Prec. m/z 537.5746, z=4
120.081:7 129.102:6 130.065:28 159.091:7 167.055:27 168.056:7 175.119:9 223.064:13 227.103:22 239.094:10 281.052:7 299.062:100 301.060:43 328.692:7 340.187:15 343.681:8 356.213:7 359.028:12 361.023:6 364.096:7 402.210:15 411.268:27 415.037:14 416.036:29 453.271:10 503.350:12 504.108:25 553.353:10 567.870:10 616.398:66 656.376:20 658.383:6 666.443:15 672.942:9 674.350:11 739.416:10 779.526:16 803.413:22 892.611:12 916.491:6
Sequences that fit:
  KLDLWM[Oxidation]LPEILIIHLKR | very strong, 99%
Molecular formula: C102H171N25O23S | Mass error: -0.3 ppm | Intensity explained: 46% | Protein match: Ubiquitin carboxyl-terminal hydrolase 11 (USP11, P51784) | Protein positions: 814-830 | Measured neutral mass: 2146.269 Da
Peaks accounted for: 175.12 [y1+] | 553.35 [y4+] | 666.44 [y5+] | 779.53 [y6+] | 892.61 [y7+] | 503.35 [y8++] | 567.87 [y9++] | 616.40 [y10++] | 411.27 [y10+++] | 672.94 [y11++] | 656.38 [b5+] | 328.69 [b5++] | 803.41 [b6+] | 402.21 [b6++] | 916.49 [b7+] | 340.19 [b3-NH3+] | 453.27 [b4-NH3+] | 739.42 [b6-CH4SO+] | 227.10 [int(PE)] | 159.09 [W immonium]

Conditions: This one is from Homo sapiens. The sample: extract: K-GG peptide immunoprecipitation; treatment: none. Digestion: trypsin. How were the ions fragmented? By HCD.